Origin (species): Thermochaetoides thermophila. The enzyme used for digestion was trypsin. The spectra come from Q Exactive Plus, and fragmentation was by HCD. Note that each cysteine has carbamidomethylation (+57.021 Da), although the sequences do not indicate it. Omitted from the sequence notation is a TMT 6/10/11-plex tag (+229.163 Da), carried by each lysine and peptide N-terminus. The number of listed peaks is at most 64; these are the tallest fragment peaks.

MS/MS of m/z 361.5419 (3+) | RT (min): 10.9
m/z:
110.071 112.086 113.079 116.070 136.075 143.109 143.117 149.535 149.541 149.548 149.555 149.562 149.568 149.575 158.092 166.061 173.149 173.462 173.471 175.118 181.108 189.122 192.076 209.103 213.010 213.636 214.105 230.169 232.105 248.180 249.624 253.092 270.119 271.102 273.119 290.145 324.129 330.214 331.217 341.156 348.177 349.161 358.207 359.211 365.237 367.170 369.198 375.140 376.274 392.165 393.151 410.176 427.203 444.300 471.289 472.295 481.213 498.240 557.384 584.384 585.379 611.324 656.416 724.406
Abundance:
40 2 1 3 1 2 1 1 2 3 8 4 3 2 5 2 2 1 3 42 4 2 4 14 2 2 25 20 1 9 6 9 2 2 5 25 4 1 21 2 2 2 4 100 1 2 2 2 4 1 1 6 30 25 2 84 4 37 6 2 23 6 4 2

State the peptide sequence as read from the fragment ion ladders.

The neutral mass of the precursor (m/z 361.5419, 3+) is 1081.604 Da.

Series: y; read from: C-terminus; start: water plus a proton (19.018):
y1 175.118: +156.100 = R
y2 290.145: +115.027 = D
y3 427.203: +137.058 = H
y4 498.240: +71.037 = A
y5 611.324: +113.084 = L/I
y6 724.406: +113.082 = L/I
Gap between the last y ion and the whole peptide (MH+): 358.21 = E with the terminal +229.16

The b series goes from the N-terminus, and its starting value is a proton (1.007):
b1 359.211: +358.204 = E with the terminal +229.16
b2 472.295: +113.084 = L/I
b3 585.379: +113.084 = L/I
b4 656.416: +71.037 = A
From the last b ion to the whole peptide (MH+, less water): 408.18 = a gap (residues unknown)

Match = ELLAHDR, mass (calc.) = 1081.608 Da. The masses do not tell L from I, so that choice is not read from the ladders.

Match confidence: high, 99%
Annotation:
110.071: imm(H)
112.086: imm(R-NH3)
158.092: y1-NH3
175.118: y1
181.108: int(AH-CO)
209.103: int(AH)
214.105: y3 2+
230.169: intact tag
249.624: y4 2+
253.092: int(HD)
273.119: y2-NH3
290.145: y2
324.129: int(AHD)
331.217: a1
359.211: b1
410.176: y3-NH3
427.203: y3
444.300: a2
472.295: b2
481.213: y4-NH3
498.240: y4
557.384: a3
585.379: b3
611.324: y5
656.416: b4
724.406: y6